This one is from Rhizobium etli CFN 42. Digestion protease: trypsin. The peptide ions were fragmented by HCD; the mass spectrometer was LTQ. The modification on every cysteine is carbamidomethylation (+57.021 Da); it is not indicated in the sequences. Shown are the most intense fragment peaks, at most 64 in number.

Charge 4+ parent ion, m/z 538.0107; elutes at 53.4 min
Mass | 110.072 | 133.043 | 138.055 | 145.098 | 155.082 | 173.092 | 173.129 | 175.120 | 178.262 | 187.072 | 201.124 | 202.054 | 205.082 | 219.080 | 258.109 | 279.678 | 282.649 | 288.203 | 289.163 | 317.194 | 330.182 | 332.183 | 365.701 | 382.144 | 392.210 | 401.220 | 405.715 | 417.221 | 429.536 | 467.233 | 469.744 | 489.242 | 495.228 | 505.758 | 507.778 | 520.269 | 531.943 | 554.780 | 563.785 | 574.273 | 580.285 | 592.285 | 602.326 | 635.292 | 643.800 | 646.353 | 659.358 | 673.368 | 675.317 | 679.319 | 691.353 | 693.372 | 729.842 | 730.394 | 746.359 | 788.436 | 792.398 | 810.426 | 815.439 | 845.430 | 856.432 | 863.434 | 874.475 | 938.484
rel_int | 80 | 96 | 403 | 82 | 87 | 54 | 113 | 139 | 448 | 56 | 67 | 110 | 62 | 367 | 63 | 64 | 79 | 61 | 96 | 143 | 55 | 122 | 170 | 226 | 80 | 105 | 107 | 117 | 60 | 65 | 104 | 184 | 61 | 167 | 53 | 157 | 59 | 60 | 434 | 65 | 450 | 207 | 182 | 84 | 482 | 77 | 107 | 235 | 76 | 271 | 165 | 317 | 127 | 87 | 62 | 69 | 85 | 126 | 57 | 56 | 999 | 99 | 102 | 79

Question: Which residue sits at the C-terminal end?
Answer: Arginine, R.

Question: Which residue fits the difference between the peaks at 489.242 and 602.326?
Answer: The interval measures 113.084 and matches leucine or isoleucine (L/I), residue mass 113.084.

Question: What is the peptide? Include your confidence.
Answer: GPNHSVVTACSTGAHAIGDAAR, probability 99%

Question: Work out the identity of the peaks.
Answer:
110.072 → immonium H
133.043 → immonium C(cam)
155.082 → b2
175.120 → y1
258.109 → internal DAA
317.194 → y3
405.715 → y8++
429.536 → y13+++
469.744 → y10++
489.242 → y5
520.269 → y11++
554.780 → y12-H2O++
563.785 → y12++
574.273 → b6-H2O
592.285 → b6
602.326 → y6
635.292 → b20+++
643.800 → y13++
673.368 → y7
679.319 → y14++
691.353 → b7
729.842 → y15++
792.398 → b8
810.426 → y8
845.430 → b9-H2O
863.434 → b9
938.484 → y10
Probable co-eluting peptide: AM(+15.99)YLYQGGR (2+, m/z 537.76): b2 219.080, y3 289.163, b3 382.144, y4 417.221, b4 495.228, y5 580.285, y6 693.372, y7 856.432